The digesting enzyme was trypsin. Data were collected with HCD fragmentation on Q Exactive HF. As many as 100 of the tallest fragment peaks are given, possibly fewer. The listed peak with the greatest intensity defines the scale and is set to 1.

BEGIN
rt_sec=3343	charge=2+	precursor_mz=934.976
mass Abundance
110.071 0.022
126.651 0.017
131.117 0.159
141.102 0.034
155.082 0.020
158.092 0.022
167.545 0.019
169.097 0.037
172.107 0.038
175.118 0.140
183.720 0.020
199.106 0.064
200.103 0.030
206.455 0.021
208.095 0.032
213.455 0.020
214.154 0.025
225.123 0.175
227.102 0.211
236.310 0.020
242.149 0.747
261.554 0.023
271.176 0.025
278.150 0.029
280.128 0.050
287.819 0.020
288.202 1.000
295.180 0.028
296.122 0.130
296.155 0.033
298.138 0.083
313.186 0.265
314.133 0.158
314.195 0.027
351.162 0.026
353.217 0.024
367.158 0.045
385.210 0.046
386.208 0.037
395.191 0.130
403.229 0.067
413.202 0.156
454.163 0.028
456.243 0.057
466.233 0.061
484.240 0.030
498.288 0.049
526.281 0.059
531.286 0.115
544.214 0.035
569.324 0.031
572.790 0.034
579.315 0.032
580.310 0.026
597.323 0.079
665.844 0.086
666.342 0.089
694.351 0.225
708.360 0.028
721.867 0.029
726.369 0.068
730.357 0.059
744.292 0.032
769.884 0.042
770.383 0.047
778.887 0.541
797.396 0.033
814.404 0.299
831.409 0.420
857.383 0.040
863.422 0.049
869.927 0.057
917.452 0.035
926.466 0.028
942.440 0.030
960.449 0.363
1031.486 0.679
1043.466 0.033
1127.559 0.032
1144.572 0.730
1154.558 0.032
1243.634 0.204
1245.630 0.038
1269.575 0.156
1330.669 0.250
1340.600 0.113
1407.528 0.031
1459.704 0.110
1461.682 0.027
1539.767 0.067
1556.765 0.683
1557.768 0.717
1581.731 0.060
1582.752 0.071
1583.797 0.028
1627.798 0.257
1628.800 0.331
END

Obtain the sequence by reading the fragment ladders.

The precursor is at m/z 934.976, its charge is 2+, and its neutral mass is 1867.937 Da.

With water plus a proton (19.018) as the starting point, the y ladder from the C-terminus reads:
y1 175.118: +156.100 = R
y2 288.202: +113.084 = L/I
y3 403.229: +115.027 = D
y4 531.286: +128.057 = Q
y5 694.351: +163.065 = Y
y6 831.409: +137.058 = H
y7 960.449: +129.040 = E
y8 1031.486: +71.037 = A
y9 1144.572: +113.086 = L/I
y10 1243.634: +99.062 = V
y11 1330.669: +87.035 = S
y12 1459.704: +129.035 = E
y13 1556.765: +97.061 = P
y14 1627.798: +71.033 = A
The last y ion falls 241.15 short of MH+, which corresponds to possibly L/I + Q (order not shown)

b ladder (N-terminus first), start = proton (1.007):
b2 242.149: +241.142 = possibly L/I + Q (order not shown)
b3 313.186: +71.037 = A

These singly charged ions give only part of the sequence: {241.142}APESVLAEHYQDLR. Mass does not tell L from I, so L stands for either.

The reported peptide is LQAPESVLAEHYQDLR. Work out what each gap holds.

- LQ: calculated 241.143, observed 241.142
Whole peptide: calculated 1867.943 Da, measured 1867.937.

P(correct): 0.99
Annotated peaks: 288.20: y2, 242.15: b2, 1144.57: y9, 1557.77: y13 iso1, 1556.77: y13, 1031.49: y8, 778.89: y13 2+, 831.41: y6, 960.45: y7, 1628.80: y14 iso1, 814.40: y14 2+, 313.19: b3, 1627.80: y14, 1330.67: y11, 694.35: y5, 227.10: internal PE, 1243.63: y10, 225.12: b2-NH3, 314.13: internal PES, 413.20: internal PESV, 175.12: y1, 296.12: internal PES-H2O, 531.29: y4, 1459.70: y12, 666.34: y11 2+ iso1, 665.84: y11 2+, 298.14: internal APE, 597.32: internal PESVLA, 403.23: y3, 199.11: internal PE-CO, 526.28: internal PESVL, 730.36: y12 2+, 869.93: y15-NH3 2+, 280.13: internal APE-H2O, 770.38: y13-H2O 2+ iso1, 769.88: y13-H2O 2+, 172.11: internal QA-CO, 169.10: internal AP, 544.21: internal HYQD, 572.79: y9 2+, 141.10: internal AP-CO, 200.10: internal QA, 942.44: y7-H2O, 926.47: precursor-NH3 2+, 708.36: b7-NH3, 271.18: y2-NH3, 214.15: a2, 158.09: y1-NH3, 110.07: H immonium